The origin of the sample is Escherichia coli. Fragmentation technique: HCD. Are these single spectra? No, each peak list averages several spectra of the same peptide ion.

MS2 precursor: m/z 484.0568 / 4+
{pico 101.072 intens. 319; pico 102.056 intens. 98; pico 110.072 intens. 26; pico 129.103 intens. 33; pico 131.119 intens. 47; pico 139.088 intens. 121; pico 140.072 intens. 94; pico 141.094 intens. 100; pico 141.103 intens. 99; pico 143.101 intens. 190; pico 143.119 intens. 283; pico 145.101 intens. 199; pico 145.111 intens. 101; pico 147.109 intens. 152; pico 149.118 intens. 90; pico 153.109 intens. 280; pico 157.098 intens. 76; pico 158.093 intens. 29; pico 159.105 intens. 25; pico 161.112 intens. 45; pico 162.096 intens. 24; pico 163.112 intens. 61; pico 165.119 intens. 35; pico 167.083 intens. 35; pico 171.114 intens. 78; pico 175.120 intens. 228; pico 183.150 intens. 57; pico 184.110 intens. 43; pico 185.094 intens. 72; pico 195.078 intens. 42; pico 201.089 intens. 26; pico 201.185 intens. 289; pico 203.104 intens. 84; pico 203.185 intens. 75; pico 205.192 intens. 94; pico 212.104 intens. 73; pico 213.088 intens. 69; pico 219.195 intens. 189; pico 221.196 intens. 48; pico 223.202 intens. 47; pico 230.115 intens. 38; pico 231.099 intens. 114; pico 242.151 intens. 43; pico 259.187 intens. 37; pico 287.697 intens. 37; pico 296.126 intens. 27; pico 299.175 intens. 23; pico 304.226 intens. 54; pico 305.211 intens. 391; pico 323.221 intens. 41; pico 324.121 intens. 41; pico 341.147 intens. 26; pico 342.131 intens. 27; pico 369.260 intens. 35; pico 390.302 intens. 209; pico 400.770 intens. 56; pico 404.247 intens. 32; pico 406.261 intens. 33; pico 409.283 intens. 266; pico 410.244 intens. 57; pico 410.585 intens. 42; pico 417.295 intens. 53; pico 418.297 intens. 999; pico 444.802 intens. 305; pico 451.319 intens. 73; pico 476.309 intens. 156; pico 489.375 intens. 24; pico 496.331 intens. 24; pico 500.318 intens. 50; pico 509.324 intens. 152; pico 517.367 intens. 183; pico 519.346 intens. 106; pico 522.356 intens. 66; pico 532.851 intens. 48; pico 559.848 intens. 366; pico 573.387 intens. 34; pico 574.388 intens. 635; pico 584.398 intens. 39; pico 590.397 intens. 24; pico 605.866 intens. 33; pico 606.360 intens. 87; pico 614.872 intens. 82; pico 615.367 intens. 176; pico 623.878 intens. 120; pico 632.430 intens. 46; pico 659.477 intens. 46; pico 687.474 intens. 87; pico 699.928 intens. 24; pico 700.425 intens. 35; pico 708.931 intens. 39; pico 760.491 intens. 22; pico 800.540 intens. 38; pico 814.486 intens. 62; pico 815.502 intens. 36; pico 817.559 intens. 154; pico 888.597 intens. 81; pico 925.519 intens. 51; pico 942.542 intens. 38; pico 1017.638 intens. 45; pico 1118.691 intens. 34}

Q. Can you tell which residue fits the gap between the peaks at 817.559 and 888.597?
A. The distance between the peaks is 71.038, which fits the residue mass of alanine (A), 71.037.

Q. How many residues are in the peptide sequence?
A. 12 residues in total.

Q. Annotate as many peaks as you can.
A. Q immonium at 101.07, E immonium at 102.06, int. VG-CO at 129.10, int. GL-CO at 143.12, int. VG at 157.10, y1-NH3 at 158.09, int. GL at 171.11, y1 at 175.12, int. EA at 201.09, int. TE-CO at 203.10, int. QT-H2O at 212.10, int. TE-H2O at 213.09, int. QT at 230.12, int. TE at 231.10, int. LQ at 242.15, int. GLQ at 299.18, intact tag at 305.21, a1 at 390.30, y4-NH3++ at 400.77, y4++ at 409.28, b1 at 418.30, y5++ at 444.80, a2 at 489.38, y6-H2O++ at 500.32, y6++ at 509.32, b2 at 517.37, y7++ at 559.85, b3 at 574.39, y2-NH3 at 590.40, y8-H2O++ at 614.87, y8-NH3++ at 615.37, y8++ at 623.88, a4 at 659.48, b4 at 687.47, y10-H2O++ at 699.93, y10-H2O++ 13C at 700.43, y10++ at 708.93, y4-NH3 at 800.54, y4 at 817.56, y5 at 888.60, y6 at 1017.64, y7 at 1118.69

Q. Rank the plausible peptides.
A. (itraq8)-IVGLQTEAPLK(itraq8)R
Chance of being right: 99%